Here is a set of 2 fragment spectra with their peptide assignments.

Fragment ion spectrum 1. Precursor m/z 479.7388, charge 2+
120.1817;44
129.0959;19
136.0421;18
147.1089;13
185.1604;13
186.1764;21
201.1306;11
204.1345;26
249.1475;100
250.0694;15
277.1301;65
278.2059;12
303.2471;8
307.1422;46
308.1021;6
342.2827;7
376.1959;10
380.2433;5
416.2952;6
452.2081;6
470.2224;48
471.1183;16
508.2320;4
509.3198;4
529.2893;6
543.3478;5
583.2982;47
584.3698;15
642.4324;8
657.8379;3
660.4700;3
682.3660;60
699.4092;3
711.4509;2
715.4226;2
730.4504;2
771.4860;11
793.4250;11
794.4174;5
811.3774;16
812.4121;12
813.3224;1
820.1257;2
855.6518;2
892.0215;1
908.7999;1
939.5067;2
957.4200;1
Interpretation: FEVLYCGK (good, 90%)
Peak assignments: y(1) at 147.1089, y(2) at 204.1345, b(2) at 277.1301, y(3) at 307.1422, b(3) at 376.1959, y(4) at 470.2224, y(5) at 583.2982, y(6) at 682.3660, y(7)-H2O at 793.4250, y(7)-H2O M+1 at 794.4174, y(7) at 811.3774

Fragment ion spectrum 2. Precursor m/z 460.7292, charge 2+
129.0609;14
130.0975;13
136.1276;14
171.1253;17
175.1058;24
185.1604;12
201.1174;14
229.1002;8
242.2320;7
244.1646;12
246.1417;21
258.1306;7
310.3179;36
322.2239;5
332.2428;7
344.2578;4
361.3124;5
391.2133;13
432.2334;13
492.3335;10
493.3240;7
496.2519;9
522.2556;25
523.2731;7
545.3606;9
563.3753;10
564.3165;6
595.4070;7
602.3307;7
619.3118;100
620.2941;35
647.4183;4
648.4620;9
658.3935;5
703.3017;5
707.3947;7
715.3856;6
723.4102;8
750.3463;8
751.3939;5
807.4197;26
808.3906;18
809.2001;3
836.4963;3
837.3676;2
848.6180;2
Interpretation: LGMPMCLR (good, 90%)
Peak assignments: y(3) at 391.2133, y(4) at 522.2556, y(5) at 619.3118, y(6) at 750.3463

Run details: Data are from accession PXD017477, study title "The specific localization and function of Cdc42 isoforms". Organism: Homo sapiens. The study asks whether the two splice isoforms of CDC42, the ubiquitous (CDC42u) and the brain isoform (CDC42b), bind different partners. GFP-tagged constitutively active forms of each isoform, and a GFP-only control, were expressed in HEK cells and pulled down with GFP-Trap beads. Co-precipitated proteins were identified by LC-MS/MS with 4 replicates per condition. Digest: trypsin. Fragment spectra were generated by HCD and measured on Orbitrap Fusion.